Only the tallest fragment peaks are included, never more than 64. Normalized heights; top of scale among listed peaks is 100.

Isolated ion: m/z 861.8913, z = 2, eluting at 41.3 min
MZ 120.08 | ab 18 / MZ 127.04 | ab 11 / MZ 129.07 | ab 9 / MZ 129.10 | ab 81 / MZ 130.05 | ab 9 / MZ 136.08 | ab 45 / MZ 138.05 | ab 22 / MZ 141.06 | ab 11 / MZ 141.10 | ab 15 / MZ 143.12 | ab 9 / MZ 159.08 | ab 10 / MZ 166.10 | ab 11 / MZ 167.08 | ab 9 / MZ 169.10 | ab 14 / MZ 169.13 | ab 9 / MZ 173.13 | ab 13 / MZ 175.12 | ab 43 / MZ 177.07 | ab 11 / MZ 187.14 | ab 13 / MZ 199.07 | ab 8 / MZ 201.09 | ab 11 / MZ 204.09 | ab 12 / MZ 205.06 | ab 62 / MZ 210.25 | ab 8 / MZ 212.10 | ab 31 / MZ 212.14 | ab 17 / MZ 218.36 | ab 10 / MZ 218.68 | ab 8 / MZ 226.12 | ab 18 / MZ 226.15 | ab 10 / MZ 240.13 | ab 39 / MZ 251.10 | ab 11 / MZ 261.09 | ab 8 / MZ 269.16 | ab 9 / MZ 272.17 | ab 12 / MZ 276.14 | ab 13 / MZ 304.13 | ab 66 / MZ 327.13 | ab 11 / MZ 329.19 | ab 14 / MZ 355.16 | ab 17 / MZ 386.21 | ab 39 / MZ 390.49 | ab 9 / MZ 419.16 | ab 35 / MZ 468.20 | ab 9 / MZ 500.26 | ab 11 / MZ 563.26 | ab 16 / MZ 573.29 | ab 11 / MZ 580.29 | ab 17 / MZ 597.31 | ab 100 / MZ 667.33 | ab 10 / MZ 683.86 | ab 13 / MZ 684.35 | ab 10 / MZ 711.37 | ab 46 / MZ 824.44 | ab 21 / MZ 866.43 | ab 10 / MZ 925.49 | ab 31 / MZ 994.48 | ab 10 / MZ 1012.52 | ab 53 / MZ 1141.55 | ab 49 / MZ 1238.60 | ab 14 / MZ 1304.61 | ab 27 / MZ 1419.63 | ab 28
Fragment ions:
y1+ 175.12
y3+ 329.19
y4+ 386.21
y5+ 500.26
y6+ 597.31
y7+ 711.37
y8+ 824.44
y9+ 925.49
y10+ 1012.52
y11+ 1141.55
y12+ 1304.61
y13+ 1419.63
b2+ 205.06
b3+ 304.13
b4+ 419.16
y6-NH3+ 580.29
b2-CH4SO+ 141.06
b3-CH4SO+ 240.13
b4-CH4SO+ 355.16
a2+ 177.07
a3+ 276.14
int NP 212.10
imm(Y) 136.08
Potential peptides:
- M[Oxidation]GVDYESTLNPNGPGR [near certain]
Mods: oxidation on M1
Bonds covered: 13 of 15
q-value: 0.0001
Residues whose order the peaks leave open: M1-G2, P14-G15

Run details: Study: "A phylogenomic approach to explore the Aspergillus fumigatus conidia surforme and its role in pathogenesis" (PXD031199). Conditions of this sample: material: conidial surface peptides (trypsin shaving); medium: potato dextrose agar. The enzyme used for digestion was trypsin. Acquisition instrument: Q Exactive HF.